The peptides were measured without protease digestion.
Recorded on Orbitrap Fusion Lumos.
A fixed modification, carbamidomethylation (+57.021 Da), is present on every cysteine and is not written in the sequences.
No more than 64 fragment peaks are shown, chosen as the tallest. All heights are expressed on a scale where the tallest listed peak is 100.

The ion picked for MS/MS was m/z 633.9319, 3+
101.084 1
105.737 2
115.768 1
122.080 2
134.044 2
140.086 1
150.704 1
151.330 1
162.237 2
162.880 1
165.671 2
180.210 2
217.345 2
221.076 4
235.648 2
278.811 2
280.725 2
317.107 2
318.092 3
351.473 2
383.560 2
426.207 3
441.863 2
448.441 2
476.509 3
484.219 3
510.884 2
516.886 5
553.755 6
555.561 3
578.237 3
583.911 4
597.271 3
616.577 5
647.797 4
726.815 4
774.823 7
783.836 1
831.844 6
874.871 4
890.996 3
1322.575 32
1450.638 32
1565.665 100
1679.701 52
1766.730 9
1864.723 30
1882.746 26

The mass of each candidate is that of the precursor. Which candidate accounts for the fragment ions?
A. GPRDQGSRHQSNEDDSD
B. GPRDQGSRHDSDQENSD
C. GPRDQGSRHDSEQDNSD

C.

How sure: secure
Identified fragments: b14 = 1565.665, b15 = 1679.701, b12 = 1322.575, b13 = 1450.638, b16 = 1766.730, b14-NH3++ = 774.823, b15-NH3++ = 831.844, b10++ = 553.755, y2 = 221.076, b16-H2O++ = 874.871, b4 = 426.207, b11++ = 597.271, y3-NH3 = 318.092, y3-H2O = 317.107, y1 = 134.044